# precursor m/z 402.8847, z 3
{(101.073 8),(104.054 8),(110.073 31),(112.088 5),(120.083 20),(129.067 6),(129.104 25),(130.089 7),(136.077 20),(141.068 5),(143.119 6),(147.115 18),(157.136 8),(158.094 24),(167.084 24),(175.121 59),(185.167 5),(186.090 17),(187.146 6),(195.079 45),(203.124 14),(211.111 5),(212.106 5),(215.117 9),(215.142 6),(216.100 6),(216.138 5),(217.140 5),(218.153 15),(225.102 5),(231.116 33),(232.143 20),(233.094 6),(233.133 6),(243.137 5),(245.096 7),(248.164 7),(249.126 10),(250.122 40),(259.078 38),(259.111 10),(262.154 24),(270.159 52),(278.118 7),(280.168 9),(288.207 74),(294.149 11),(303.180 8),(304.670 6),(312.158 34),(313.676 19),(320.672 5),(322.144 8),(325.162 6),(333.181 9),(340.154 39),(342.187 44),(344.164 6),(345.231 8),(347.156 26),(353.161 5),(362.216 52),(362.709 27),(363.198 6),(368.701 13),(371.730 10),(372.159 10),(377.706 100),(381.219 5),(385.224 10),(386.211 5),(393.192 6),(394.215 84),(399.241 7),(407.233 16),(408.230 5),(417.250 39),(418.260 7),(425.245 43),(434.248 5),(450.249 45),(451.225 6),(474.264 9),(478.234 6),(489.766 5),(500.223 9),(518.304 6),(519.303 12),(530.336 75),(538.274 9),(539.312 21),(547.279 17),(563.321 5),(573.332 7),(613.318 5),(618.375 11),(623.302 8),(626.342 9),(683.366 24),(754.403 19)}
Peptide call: LN[Ammonia-loss]ELAGSHGIGR
Confidence: 75%
Other contenders: none found
Neutral mass: 1205.632 Da
Assignments: 110.073 (imm. H), 112.088 (imm. R-NH3), 158.094 (y1-NH3+), 175.121 (y1+), 211.111 (b2+), 215.117 (y2-NH3+), 216.100 (int AGS), 232.143 (y2+), 270.159 (y5++), 304.670 (y6-H2O++), 312.158 (a3+), 313.676 (y6++), 322.144 (b3-H2O+), 333.181 (y7-H2O++), 340.154 (b3+), 342.187 (y7++), 345.231 (y3+), 353.161 (int AGSH), 368.701 (y8-H2O++), 377.706 (y8++), 385.224 (y4-NH3+), 425.245 (y9-H2O++), 434.248 (y9++), 489.766 (y10-H2O++), 538.274 (y11-H2O++), 539.312 (y5+), 547.279 (y11++), 626.342 (y6+), 683.366 (y7+), 754.403 (y8+)

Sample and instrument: Sample conditions: material: bacterial cells; medium: meat simulation medium; time: exponential growth phase. Enzymatic digestion was performed using trypsin. Spectra were recorded on Q Exactive HF-X using HCD fragmentation.